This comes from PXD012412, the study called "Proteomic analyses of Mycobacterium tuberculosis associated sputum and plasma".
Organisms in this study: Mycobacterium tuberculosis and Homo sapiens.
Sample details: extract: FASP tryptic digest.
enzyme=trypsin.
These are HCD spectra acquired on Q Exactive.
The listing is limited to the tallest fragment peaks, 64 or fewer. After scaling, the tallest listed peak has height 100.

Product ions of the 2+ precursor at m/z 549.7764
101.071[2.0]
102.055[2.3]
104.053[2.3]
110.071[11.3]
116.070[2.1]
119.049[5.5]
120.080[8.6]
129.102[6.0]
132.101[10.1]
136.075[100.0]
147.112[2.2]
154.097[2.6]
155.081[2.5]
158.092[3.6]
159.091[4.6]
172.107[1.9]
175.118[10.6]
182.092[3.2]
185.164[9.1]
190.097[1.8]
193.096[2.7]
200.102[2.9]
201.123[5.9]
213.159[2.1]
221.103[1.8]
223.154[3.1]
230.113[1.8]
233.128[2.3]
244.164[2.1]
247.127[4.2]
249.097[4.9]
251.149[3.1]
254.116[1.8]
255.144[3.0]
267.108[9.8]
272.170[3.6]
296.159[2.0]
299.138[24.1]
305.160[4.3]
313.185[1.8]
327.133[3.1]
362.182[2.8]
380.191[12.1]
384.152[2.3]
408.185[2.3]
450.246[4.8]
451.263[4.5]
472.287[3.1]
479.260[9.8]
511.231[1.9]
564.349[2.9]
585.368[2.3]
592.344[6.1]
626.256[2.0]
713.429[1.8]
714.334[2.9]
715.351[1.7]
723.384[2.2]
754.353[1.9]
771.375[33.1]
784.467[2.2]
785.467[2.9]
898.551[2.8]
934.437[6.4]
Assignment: VIEHIMEDL 0.85
Modifications: none
Formula: C48H79N11O16S
Mass error: -4.0 ppm
Intensity explained: 17%
Bond coverage: 6 of 8
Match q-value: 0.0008
Source protein: Protein S100-A9 (S100A9, P06702)
Stretches of unproven order: V1-I2, E3-H4
Ion assignments:
* 110.071 = H immonium
* 132.101 = y1
* 479.260 = b4
* 185.164 = a2
* 592.344 = b5
* 451.263 = a4
* 247.127 = y2
* 564.349 = a5
* 102.055 = E immonium
* 104.053 = M immonium
* 723.384 = b6
* 213.159 = b2